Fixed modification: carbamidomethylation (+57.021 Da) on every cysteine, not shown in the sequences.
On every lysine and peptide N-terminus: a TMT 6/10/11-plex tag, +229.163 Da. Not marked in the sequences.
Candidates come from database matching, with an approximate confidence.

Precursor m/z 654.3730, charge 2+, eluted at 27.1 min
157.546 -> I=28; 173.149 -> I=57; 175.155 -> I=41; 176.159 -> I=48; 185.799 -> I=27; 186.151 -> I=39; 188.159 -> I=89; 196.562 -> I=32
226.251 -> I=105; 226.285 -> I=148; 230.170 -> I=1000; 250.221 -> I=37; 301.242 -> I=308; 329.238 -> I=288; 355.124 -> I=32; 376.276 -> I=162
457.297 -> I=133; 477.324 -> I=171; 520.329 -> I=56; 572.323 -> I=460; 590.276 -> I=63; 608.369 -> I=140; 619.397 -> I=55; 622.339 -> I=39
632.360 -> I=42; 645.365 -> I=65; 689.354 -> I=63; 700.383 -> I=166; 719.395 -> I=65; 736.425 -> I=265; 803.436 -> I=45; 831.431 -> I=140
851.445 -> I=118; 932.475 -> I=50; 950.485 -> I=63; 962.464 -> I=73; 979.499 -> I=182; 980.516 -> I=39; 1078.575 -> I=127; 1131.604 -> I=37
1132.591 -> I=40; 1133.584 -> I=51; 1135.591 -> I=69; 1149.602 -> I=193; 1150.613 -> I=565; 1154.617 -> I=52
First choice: VQDQMTK (almost certain, 99%)
Theoretical neutral mass: 1306.7321 Da; Error: -0.5 ppm; Matched intensity: 61%; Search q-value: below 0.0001; Protein: Nucleoporin p54 (NUP54, Q7Z3B4)
Fragment annotation: intact tag at 230.170; a1 at 301.242; b1 at 329.238; y1 at 376.276; b2 at 457.297; y2 at 477.324; b3 at 572.323; y3 at 608.369; p-H2O++ at 645.365; b4 at 700.383; y4-NH3 at 719.395; y4 at 736.425; b5 at 831.431; y5 at 851.445; b6 at 932.475; y6 at 979.499

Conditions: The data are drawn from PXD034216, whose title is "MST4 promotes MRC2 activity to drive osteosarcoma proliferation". The biological source of the sample is Homo sapiens. Sample details: strain: SaOS-2; material: osteosarcoma cells; tmt mix: MST4 overexpression and empty vector control, three replicates each. Cleavage enzyme: trypsin. Fragmentation by HCD; spectra measured on Orbitrap Fusion.